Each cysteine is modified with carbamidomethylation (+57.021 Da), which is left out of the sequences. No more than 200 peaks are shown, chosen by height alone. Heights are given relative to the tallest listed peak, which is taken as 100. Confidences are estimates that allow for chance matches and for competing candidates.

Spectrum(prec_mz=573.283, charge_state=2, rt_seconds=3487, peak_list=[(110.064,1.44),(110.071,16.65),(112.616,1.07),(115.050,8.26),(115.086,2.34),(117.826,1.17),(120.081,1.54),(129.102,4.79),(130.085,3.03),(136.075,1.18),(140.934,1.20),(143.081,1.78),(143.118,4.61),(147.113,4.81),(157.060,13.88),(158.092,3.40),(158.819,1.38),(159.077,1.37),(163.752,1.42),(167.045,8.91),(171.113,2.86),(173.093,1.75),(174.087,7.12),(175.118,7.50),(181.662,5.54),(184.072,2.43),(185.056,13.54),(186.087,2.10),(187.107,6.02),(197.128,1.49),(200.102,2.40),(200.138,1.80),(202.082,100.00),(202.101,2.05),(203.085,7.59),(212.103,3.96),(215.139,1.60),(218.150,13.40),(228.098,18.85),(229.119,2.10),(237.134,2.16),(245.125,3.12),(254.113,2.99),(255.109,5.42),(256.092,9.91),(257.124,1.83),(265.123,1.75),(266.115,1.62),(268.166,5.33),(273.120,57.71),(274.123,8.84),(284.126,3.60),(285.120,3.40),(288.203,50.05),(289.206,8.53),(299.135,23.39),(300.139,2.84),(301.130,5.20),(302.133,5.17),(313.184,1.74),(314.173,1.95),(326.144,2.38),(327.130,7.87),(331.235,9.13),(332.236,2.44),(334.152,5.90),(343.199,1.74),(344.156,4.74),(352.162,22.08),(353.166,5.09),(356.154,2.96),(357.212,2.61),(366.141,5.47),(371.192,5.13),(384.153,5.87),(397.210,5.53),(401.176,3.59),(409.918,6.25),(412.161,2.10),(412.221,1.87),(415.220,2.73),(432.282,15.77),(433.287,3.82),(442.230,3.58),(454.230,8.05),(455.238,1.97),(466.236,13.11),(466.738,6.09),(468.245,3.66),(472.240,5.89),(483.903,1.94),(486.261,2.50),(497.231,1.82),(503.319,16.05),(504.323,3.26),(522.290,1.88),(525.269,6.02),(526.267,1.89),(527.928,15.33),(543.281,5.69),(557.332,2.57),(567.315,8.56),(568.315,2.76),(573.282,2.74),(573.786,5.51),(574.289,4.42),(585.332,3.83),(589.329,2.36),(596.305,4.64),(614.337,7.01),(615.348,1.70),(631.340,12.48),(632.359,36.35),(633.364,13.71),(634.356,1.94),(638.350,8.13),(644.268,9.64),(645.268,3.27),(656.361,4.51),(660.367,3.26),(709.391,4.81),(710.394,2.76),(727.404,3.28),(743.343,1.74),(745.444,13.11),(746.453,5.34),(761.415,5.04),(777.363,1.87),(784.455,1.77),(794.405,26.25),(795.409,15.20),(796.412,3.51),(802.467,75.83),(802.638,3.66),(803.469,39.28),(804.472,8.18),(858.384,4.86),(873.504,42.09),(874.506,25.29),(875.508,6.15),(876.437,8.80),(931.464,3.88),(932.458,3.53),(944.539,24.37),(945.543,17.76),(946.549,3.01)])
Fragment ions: 175.118 = y1 | 288.203 = y2 | 631.340 = y5 | 794.405 = y6 | 931.464 = y7 | 466.236 = y7^2 | 352.162 = b3 | 644.268 = b5 | 743.343 = b6 | 158.092 = y1-NH3 | 334.152 = b3-H2O | 187.107 = a2 | 573.282 = precursor^2 | 110.071 = imm(H) | 136.075 = imm(Y) | 289.206 = y2 isotope | 353.166 = b3 isotope | 466.738 = y7^2 isotope | 645.268 = b5 isotope | 795.409 = y6 isotope | 796.412 = y6 2nd isotope
Peptide: DVHYEVDLR (prob. 99%)
Formula: C50H76N14O17
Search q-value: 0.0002
Protein: Protein translocase subunit SecA 1 (secA1, P9WGP5)
Residues: 248-256
Species: Mycobacterium tuberculosis
Measured neutral mass: 1144.551 Da
Probable co-eluting peptide: SNAAGIEATLAK (2+, m/z 573.31): 147.113 = y1 | 202.082 = b2 | 218.150 = y2 | 273.120 = b3 | 331.235 = y3 | 344.156 = b4 | 401.176 = b5 | 432.282 = y4 | 503.319 = y5 | 632.359 = y6 | 745.444 = y7 | 802.467 = y8 | 873.504 = y9 | 944.539 = y10

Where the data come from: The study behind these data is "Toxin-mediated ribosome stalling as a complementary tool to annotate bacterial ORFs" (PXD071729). Sample source (organism): Mycobacterium tuberculosis H37Rv. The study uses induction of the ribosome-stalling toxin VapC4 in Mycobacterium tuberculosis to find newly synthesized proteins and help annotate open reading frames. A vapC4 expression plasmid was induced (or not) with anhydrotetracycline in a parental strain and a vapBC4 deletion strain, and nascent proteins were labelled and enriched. Protease for the digest: trypsin. MS/MS acquired on Orbitrap Eclipse.